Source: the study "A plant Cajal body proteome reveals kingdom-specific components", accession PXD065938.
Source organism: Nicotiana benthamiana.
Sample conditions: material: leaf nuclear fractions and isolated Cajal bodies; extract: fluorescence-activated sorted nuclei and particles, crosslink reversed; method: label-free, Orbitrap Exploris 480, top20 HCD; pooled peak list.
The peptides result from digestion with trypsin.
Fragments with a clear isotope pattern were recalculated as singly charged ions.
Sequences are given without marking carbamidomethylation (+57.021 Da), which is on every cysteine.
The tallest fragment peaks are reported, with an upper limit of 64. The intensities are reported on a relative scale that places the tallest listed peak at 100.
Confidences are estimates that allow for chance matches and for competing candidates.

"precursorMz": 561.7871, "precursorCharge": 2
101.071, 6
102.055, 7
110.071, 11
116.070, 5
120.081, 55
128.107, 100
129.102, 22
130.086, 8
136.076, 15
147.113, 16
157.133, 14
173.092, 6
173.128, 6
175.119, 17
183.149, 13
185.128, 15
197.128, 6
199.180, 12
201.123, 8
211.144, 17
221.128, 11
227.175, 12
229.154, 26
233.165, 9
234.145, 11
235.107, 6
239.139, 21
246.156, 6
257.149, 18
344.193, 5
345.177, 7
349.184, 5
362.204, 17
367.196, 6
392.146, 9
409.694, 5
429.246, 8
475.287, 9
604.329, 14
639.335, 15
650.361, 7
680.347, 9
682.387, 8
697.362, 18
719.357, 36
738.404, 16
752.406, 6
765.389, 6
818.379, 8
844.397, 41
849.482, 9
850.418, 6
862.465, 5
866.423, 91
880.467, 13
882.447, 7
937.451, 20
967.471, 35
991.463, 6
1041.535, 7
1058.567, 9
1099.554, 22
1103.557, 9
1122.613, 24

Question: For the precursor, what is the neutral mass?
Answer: The calculation (m/z − 1.00728) × 2 returns 1121.560 Da.

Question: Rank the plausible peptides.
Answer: [+42.0106]-LTFDEIQSK - 0.85

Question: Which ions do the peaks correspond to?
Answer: a1 128.107; y7 866.423; immonium F 120.081; y6 719.357; y8 967.471; a2 229.154; y1-H2O 129.102; b2-H2O 239.139; b2 257.149; y3 362.204; y1 147.113; y5 604.329; y2 234.145; y4 475.287; int. FDE 392.146; y1-NH3 130.086; immonium E 102.055; y3-NH3 345.177; immonium Q 101.071; y3-H2O 344.193

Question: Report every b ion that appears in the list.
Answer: b2.

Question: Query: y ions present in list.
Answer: y1, y2, y3, y4, y5, y6, y7 and y8.

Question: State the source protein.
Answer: Oxygen-evolving enhancer protein 1, chloroplastic (PSBO, Q40459, Nicotiana tabacum), residues 92 to 100; number of other genes with the same peptide: 7.

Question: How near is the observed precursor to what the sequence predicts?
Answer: m/z (calc) = 561.7875; error = -0.7 ppm.